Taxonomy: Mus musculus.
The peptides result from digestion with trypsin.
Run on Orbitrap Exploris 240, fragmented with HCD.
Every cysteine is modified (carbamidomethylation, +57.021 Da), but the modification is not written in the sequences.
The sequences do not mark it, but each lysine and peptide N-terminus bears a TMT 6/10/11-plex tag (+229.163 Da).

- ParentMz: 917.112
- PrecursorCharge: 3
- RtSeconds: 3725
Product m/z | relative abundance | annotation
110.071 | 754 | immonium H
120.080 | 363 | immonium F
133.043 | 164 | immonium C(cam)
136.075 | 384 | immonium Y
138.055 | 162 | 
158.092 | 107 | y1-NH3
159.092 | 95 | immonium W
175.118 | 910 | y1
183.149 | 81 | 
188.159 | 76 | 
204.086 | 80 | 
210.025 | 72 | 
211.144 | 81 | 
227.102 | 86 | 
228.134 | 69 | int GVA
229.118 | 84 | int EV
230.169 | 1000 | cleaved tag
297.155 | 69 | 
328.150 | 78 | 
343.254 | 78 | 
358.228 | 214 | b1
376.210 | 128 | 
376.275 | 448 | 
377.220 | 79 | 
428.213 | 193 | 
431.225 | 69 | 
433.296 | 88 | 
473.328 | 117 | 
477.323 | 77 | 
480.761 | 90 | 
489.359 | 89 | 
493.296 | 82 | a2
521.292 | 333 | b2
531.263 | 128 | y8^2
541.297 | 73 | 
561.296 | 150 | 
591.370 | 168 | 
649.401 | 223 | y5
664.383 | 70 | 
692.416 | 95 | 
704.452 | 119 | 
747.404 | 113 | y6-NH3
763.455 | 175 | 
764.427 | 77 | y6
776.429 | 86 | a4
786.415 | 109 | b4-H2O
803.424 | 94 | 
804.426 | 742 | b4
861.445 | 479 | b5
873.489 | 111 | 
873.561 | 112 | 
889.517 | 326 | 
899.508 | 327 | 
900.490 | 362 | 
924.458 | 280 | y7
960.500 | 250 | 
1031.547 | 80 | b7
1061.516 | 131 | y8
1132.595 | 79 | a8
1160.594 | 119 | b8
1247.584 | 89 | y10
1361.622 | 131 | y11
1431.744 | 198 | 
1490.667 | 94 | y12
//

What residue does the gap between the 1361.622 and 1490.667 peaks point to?
A residue mass of 129.043, that of glutamate (E), matches the observed gap of 129.045.

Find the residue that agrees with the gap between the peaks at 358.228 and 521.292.
That is a gap of 163.064, so it matches tyrosine (Y) (residue mass 163.063).

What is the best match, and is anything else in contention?
QYPWGVAEVENGEHCDFTILR 0.99

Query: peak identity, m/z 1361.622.
m/z 1361.622 = y11; the last 11 residues (NGEHCDFTILR), charge 1+.

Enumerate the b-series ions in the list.
b1, b2, b4, b5, b7 and b8.